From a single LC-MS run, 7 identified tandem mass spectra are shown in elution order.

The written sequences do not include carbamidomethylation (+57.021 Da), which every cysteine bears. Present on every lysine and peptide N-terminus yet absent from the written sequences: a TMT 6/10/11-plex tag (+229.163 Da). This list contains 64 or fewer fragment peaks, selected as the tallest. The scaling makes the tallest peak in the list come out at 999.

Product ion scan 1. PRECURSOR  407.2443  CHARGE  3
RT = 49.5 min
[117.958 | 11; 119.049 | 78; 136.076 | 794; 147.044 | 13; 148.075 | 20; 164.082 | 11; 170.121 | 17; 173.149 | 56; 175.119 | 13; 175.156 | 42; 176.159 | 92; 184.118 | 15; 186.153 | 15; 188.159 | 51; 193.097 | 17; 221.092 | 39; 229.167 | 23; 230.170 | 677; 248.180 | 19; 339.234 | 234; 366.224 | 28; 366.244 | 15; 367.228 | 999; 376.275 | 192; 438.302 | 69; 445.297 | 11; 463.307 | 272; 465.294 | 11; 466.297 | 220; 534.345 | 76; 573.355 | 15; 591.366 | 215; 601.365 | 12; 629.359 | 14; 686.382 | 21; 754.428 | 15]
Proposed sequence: HVYGASK - 99%
Modified residues: only the fixed ones
Mass error: -1.3 ppm
Neutral mass: 1218.711 Da
Peaks accounted for: 136.08 = imm(Y); 184.12 = b(1)++; 193.10 = YG-CO internal; 221.09 = YG internal; 230.17 = cleaved tag; 339.23 = a(1)+; 367.23 = b(1)+; 376.28 = y(1)+; 438.30 = a(2)+; 445.30 = y(2)-H2O+; 463.31 = y(2)+; 466.30 = b(2)+; 534.35 = y(3)+; 573.36 = y(4)-H2O+; 591.37 = y(4)+; 601.37 = a(3)+; 629.36 = b(3)+; 686.38 = b(4)+; 754.43 = y(5)+

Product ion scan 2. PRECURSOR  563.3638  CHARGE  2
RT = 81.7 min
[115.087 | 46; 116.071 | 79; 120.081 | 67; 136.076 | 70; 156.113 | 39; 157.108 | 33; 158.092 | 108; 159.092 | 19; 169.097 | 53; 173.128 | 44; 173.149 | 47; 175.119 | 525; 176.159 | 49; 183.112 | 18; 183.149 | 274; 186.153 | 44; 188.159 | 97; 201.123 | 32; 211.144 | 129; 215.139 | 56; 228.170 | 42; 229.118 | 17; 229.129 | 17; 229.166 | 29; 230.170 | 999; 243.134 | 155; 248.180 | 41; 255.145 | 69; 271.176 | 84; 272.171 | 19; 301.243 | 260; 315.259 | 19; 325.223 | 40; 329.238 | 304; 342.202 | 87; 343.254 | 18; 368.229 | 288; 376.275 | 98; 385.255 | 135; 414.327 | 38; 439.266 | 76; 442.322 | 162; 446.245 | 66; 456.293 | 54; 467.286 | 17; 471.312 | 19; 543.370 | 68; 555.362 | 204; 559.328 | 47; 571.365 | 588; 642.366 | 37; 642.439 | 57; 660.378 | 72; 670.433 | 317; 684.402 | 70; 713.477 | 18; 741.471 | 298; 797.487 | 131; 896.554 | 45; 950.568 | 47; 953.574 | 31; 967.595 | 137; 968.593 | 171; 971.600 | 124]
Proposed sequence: VIEVAPIR - 99%
Modified residues: only the fixed ones
Mass error: +0.9 ppm
Neutral mass: 1124.713 Da
Peaks accounted for: 157.11 = y(1)-H2O+; 158.09 = y(1)-NH3+; 169.10 = AP internal; 175.12 = y(1)+; 183.15 = PI-CO internal; 201.12 = EV-CO internal; 211.14 = PI internal; 215.14 = IE-CO internal; 229.12 = EV internal; 230.17 = cleaved tag; 243.13 = IE internal; 271.18 = y(2)-NH3+; 301.24 = a(1)+; 329.24 = b(1)+; 342.20 = IEV internal; 368.23 = y(3)-NH3+; 385.26 = y(3)+; 414.33 = a(2)+; 439.27 = y(4)-NH3+; 442.32 = b(2)+; 456.29 = y(4)+; 543.37 = a(3)+; 555.36 = y(5)+; 571.37 = b(3)+; 642.44 = a(4)+; 670.43 = b(4)+; 684.40 = y(6)+; 713.48 = a(5)+; 741.47 = b(5)+; 797.49 = y(7)+

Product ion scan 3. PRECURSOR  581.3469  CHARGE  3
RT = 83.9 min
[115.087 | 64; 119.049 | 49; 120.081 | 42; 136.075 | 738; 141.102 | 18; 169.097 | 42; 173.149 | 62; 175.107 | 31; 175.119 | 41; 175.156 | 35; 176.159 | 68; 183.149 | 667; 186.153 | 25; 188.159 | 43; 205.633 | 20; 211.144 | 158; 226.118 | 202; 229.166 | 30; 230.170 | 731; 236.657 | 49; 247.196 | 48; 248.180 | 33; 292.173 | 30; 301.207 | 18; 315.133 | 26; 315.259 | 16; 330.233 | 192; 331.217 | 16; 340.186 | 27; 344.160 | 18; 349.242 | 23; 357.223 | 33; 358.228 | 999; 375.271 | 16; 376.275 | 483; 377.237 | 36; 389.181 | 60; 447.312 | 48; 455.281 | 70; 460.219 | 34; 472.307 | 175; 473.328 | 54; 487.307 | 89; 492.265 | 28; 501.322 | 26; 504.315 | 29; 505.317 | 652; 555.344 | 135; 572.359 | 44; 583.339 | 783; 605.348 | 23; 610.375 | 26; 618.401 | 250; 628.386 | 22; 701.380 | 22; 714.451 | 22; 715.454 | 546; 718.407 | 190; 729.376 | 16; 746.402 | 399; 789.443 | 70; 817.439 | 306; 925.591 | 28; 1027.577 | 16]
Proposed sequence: QPQYAPLPIEK - 99%
Modified residues: only the fixed ones
Mass error: +0.5 ppm
Neutral mass: 1741.019 Da
Peaks accounted for: 136.08 = imm(Y); 141.10 = AP-CO internal; 169.10 = AP internal; 183.15 = PL-CO internal; 211.14 = PL internal; 226.12 = PQ internal; 230.17 = cleaved tag; 330.23 = a(1)+; 340.19 = PIE internal; 358.23 = b(1)+; 376.28 = y(1)+; 389.18 = PQY internal; 455.28 = b(2)+; 460.22 = PQYA internal; 487.31 = y(2)-H2O+; 505.32 = y(2)+; 555.34 = a(3)+; 583.34 = b(3)+; 618.40 = y(3)+; 715.45 = y(4)+; 718.41 = a(4)+; 729.38 = b(4)-NH3+; 746.40 = b(4)+; 789.44 = a(5)+; 817.44 = b(5)+; 925.59 = y(6)+; 1027.58 = b(7)+

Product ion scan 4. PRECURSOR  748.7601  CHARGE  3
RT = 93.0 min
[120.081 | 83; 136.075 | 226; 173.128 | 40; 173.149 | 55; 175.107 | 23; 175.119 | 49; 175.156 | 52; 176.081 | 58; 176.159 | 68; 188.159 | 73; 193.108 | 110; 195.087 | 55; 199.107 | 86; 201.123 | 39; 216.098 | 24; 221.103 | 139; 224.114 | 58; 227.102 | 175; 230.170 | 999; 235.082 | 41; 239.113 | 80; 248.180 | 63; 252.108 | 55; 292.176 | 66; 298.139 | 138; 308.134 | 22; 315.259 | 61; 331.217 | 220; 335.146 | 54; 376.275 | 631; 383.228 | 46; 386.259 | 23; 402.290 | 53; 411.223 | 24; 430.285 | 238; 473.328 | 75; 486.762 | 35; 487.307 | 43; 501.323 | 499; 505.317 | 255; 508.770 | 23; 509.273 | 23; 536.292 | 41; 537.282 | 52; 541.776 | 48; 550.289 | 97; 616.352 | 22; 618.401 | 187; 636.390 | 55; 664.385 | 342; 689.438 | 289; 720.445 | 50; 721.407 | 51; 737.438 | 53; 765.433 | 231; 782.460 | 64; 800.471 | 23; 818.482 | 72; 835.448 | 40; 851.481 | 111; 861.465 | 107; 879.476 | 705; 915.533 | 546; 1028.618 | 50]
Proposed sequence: TVAYTNHTVLPEALEK - 99%
Modified residues: only the fixed ones
Mass error: +0.8 ppm
Neutral mass: 2243.258 Da
Peaks accounted for: 136.08 = imm(Y); 173.13 = TV-CO internal; 199.11 = PE-CO internal; 201.12 = TV internal; 216.10 = TN internal; 221.10 = HT-H2O internal; 224.11 = NH-CO internal; 227.10 = PE internal; 230.17 = cleaved tag; 239.11 = HT internal; 252.11 = NH internal; 298.14 = PEA internal; 331.22 = b(1)+; 376.28 = y(1)+; 402.29 = a(2)+; 411.22 = LPEA internal; 430.29 = b(2)+; 473.33 = a(3)+; 487.31 = y(2)-H2O+; 501.32 = b(3)+; 505.32 = y(2)+; 508.77 = b(7)++; 509.27 = b(7)++ isotope; 550.29 = b(8)-H2O++; 618.40 = y(3)+; 636.39 = a(4)+; 664.39 = b(4)+; 689.44 = y(4)+; 737.44 = a(5)+; 765.43 = b(5)+; 800.47 = y(5)-H2O+; 818.48 = y(5)+; 851.48 = a(6)+; 861.47 = b(6)-H2O+; 879.48 = b(6)+; 915.53 = y(6)+; 1028.62 = y(7)+

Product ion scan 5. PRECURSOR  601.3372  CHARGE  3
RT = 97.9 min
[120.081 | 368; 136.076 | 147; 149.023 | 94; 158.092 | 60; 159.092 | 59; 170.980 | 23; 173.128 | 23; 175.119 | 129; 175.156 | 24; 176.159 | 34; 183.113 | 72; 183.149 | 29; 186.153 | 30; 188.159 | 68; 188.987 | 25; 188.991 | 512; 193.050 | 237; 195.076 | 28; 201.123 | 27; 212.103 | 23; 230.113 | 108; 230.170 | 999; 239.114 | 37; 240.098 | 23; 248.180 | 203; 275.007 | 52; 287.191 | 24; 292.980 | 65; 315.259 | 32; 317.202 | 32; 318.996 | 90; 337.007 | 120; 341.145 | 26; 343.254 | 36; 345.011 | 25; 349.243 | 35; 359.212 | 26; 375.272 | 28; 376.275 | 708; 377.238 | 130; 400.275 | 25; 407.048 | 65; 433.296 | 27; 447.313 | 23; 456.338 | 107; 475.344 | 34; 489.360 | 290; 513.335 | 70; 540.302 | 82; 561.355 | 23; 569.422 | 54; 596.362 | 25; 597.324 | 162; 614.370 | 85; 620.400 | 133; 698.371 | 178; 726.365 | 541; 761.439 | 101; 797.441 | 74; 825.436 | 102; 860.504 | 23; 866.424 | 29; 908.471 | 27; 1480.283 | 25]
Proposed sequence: FYGEVTQQMLK - 99%
Modified residues: only the fixed ones
Mass error: +2.7 ppm
Neutral mass: 1800.990 Da
Peaks accounted for: 120.08 = imm(F); 136.08 = imm(Y); 230.17 = cleaved tag; 349.24 = a(1)+; 376.28 = y(1)+; 377.24 = b(1)+; 489.36 = y(2)+; 540.30 = b(2)+; 597.32 = b(3)+; 620.40 = y(3)+; 698.37 = a(4)+; 726.37 = b(4)+; 797.44 = a(5)+; 825.44 = b(5)+; 908.47 = b(6)-H2O+

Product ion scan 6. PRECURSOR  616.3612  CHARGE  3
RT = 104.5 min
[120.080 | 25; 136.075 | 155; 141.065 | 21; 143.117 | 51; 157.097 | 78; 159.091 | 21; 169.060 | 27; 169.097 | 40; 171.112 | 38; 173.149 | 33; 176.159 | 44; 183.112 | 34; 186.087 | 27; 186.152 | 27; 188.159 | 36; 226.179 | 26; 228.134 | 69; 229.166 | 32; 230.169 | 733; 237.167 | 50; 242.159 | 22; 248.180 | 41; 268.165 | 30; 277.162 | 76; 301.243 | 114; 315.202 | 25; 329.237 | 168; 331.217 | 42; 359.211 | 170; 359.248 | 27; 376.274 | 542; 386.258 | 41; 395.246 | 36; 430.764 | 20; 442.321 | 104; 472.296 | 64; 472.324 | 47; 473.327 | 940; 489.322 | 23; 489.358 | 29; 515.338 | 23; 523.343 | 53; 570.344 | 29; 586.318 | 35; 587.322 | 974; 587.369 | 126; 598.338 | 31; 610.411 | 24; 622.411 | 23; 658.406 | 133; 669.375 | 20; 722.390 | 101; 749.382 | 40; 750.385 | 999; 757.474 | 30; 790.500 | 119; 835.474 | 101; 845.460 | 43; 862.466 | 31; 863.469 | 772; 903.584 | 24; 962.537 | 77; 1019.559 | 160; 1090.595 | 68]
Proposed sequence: ELDYLVGAVANPK - 99%
Modified residues: only the fixed ones
Mass error: +0.6 ppm
Neutral mass: 1846.062 Da
Peaks accounted for: 136.08 = imm(Y); 143.12 = AV-CO internal; 157.10 = VG internal; 171.11 = AV internal; 186.09 = AN internal; 228.13 = VGA internal; 230.17 = cleaved tag; 237.17 = y(2)++; 331.22 = a(1)+; 359.21 = b(1)+; 359.25 = y(1)-NH3+; 376.27 = y(1)+; 472.30 = b(2)+; 473.33 = y(2)+; 570.34 = y(3)-NH3+; 587.32 = b(3)+; 587.37 = y(3)+; 658.41 = y(4)+; 722.39 = a(4)+; 750.39 = b(4)+; 757.47 = y(5)+; 835.47 = a(5)+; 845.46 = b(5)-H2O+; 863.47 = b(5)+; 962.54 = b(6)+; 1019.56 = b(7)+; 1090.60 = b(8)+

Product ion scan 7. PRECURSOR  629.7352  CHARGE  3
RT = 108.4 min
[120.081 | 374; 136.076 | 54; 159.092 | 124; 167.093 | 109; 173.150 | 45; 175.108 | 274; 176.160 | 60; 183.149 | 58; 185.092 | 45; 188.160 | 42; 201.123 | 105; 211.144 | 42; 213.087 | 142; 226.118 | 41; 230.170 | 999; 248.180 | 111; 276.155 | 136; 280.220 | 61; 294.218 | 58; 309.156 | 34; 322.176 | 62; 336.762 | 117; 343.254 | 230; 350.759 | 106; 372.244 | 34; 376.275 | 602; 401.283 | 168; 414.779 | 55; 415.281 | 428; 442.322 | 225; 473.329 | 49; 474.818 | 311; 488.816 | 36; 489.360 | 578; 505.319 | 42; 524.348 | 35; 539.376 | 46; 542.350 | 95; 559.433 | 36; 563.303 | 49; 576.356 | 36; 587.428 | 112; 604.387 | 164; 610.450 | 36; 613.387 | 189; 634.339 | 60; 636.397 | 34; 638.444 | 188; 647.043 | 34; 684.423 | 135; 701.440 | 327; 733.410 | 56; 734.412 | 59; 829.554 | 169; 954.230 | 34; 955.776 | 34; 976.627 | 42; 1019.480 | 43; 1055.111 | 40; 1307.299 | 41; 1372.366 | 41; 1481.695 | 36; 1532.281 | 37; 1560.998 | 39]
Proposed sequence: KIEFPLPDIK - 99%
Modified residues: only the fixed ones
Mass error: -0.6 ppm
Neutral mass: 1886.184 Da
Peaks accounted for: 120.08 = imm(F); 230.17 = cleaved tag; 294.22 = b(1)++; 350.76 = b(2)++; 376.28 = y(1)+; 415.28 = b(3)++; 488.82 = b(4)++; 489.36 = y(2)+; 559.43 = a(1)+; 587.43 = b(1)+; 604.39 = y(3)+; 701.44 = y(4)+; 829.55 = b(3)+; 976.63 = b(4)+

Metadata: Digestion enzyme: trypsin. The mass spectrometer used was Q Exactive, with HCD as the fragmentation method.